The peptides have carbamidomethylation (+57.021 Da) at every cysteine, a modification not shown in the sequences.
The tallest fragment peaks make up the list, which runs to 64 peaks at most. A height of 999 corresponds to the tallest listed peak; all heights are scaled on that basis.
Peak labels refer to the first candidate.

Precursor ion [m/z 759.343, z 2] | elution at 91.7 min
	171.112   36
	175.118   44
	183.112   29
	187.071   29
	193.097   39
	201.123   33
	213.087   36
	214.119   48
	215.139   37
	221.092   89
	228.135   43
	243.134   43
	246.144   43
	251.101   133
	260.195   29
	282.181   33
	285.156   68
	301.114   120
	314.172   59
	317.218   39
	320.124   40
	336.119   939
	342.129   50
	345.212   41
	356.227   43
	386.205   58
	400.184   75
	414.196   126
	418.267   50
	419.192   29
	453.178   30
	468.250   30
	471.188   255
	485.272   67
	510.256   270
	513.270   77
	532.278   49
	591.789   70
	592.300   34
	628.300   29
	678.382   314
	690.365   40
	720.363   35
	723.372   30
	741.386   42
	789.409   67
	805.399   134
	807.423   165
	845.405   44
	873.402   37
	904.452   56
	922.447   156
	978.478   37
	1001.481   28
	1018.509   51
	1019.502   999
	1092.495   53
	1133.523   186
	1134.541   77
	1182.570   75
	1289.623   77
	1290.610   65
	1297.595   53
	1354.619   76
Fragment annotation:
* 171.11 = int. GI
* 193.10 = a2
* 213.09 = int. PD
* 221.09 = b2
* 260.20 = y2
* 317.22 = y3
* 336.12 = b3
* 342.13 = int. PDE
* 418.27 = y4
* 419.19 = int. PYTG
* 510.26 = y9(2+)
* 532.28 = int. PYTGI
* 591.79 = y10(2+)
* 678.38 = y6
* 789.41 = y7-H2O
* 807.42 = y7
* 922.45 = y8
* 1001.48 = y9-H2O
* 1019.50 = y9
* 1182.57 = y10
* 1297.60 = y11
* 1354.62 = y12
Top candidate: YGDYPDEPYTGIK (99%)
Modified residues: none
Molecular formula: C70H96N14O24
Calculated monoisotopic mass: 1516.6722 Da
Matched intensity: 58%
Protein's organism: Aquifex aeolicus

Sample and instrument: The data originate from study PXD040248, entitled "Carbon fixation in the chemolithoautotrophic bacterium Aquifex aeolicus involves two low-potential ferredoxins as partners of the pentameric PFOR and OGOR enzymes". organism=Aquifex aeolicus. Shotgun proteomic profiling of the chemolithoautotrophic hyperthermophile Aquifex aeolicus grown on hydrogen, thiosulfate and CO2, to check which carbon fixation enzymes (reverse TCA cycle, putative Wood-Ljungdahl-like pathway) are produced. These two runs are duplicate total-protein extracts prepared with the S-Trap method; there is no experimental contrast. Sample details: strain: VF5; material: cells; medium: SME mineral medium with thiosulfate under H2/CO2; time: late exponential phase; extract: total protein extract (5% SDS), S-Trap digestion. Proteins were digested with trypsin. Spectra were acquired by HCD fragmentation; the instrument was Q Exactive.